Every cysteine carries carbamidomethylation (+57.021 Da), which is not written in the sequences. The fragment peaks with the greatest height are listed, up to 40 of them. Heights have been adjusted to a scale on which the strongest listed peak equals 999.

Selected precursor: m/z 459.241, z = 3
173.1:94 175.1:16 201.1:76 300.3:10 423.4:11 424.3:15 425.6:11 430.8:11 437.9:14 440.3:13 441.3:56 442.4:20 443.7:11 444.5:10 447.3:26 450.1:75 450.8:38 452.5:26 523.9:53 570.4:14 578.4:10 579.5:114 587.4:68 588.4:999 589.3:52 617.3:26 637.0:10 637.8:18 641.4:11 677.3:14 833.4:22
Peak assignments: 523.9 -> y10^2; 588.4 -> y11^2 +E; 201.1 -> b2 +TV; 617.3 -> b6; 579.5 -> y11-H2O^2; 173.1 -> a2
Shortlist:
1. TVESVTTTSVSHK (confidence 0.90)
Molecular formula: C57H98N16O23
Theoretical neutral mass: 1374.6991 Da
Share of listed intensity explained: 70%
Bond coverage: 3 of 12
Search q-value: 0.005
From protein: EXPERA domain-containing protein (CGI_10028290, K1QYY6)
Organism: Magallana gigas
Precursor neutral mass: 1374.701 Da

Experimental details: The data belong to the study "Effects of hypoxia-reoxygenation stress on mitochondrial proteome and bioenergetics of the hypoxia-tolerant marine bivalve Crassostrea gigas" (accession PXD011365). The sample material stems from Magallana gigas. Recorded for this sample: material: gill mitochondria; extract: phosphoprotein-enriched mitochondrial proteins. Protease for the digest: trypsin. Spectra were acquired by CID fragmentation. Fragment masses are of low resolution, good to about 0.5 m/z.